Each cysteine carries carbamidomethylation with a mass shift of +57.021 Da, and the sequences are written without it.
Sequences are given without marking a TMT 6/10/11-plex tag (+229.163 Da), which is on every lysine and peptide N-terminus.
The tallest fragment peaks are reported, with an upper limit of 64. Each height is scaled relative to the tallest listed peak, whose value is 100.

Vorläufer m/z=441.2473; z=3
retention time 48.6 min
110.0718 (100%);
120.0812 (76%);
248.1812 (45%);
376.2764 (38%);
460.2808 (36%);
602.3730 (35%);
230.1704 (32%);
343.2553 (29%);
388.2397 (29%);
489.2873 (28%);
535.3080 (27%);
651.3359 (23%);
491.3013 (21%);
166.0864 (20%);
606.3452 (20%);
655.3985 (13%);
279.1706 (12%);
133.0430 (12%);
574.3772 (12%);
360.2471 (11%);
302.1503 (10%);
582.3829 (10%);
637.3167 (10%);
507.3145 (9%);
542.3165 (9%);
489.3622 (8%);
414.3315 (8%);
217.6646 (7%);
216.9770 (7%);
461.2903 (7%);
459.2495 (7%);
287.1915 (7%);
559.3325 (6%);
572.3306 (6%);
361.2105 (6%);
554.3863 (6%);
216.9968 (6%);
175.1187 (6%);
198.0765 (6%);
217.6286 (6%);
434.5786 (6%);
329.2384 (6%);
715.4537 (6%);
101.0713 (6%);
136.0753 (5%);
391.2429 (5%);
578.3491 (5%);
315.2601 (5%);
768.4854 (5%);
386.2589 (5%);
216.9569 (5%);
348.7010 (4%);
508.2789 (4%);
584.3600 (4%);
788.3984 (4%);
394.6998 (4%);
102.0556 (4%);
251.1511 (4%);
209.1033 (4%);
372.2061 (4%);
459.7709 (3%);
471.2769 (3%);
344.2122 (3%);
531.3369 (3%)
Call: MFEILFHR - low, 60%
Measured neutral mass: 1320.720 Da
Peak identities: 175.12 (y1), 459.25 (y3), 572.33 (y4), 361.21 (b1), 508.28 (b2), 637.32 (b3), 102.06 (imm E), 110.07 (imm H), 120.08 (imm F), 230.17 (intact tag)

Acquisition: Species of origin: Rattus norvegicus. Sample conditions: material: adenohypophysis; multiplexed conditions: negative control and GnRH (gonadorelin) treated. Proteolysis: trypsin. Peptides were fragmented with HCD and the spectra were recorded on Q Exactive HF.